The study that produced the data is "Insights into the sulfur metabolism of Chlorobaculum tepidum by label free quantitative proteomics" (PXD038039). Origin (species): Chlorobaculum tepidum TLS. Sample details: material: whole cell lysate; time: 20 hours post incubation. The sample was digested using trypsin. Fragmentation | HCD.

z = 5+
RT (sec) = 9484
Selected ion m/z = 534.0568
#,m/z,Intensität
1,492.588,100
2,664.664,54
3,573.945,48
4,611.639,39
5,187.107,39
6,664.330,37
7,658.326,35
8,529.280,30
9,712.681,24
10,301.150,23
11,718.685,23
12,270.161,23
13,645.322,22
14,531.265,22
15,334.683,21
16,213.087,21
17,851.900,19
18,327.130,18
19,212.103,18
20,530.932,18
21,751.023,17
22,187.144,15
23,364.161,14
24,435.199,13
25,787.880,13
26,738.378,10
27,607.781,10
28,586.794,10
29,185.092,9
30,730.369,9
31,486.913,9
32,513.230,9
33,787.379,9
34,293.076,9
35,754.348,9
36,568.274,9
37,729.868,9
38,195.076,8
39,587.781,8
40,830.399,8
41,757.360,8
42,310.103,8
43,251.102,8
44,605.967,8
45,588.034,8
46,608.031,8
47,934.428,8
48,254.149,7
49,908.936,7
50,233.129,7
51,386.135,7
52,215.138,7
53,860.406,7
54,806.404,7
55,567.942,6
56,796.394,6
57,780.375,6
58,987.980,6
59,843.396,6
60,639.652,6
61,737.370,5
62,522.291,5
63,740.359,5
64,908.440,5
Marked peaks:
185.092: internal PD-CO
187.107: b2
187.144: internal TI-CO
212.103: internal NP
213.087: internal PD
215.138: internal TI
270.161: y4²⁺
301.150: b3
327.130: internal NPD
334.683: y5²⁺
492.588: y11³⁺
513.230: b5
522.291: y4-NH3
529.280: y8²⁺
530.932: y12³⁺
531.265: y12³⁺ iso1
573.945: y13³⁺
586.794: y9²⁺
611.639: y14³⁺
645.322: y15³⁺
664.330: y16³⁺
664.664: y16³⁺ iso1
718.685: y17³⁺
729.868: y11-NH3²⁺
730.369: y11-NH3²⁺ iso1
738.378: y11²⁺
780.375: y6-NH3
787.379: y12-NH3²⁺
787.880: y12-NH3²⁺ iso1
851.900: y13-NH3²⁺
860.406: y13²⁺
908.440: y14-NH3²⁺
908.936: y14-NH3²⁺ iso1
Best candidate: SVNPDYGTIEDFRDFLEEAHRR - very high, 99%
PTMs: none
Share of listed intensity explained: 70%
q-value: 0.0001
Protein match: Maltokinase (treS, Q8KAR7)
Taxon: Chlorobaculum tepidum
Observed mass: 2665.248 Da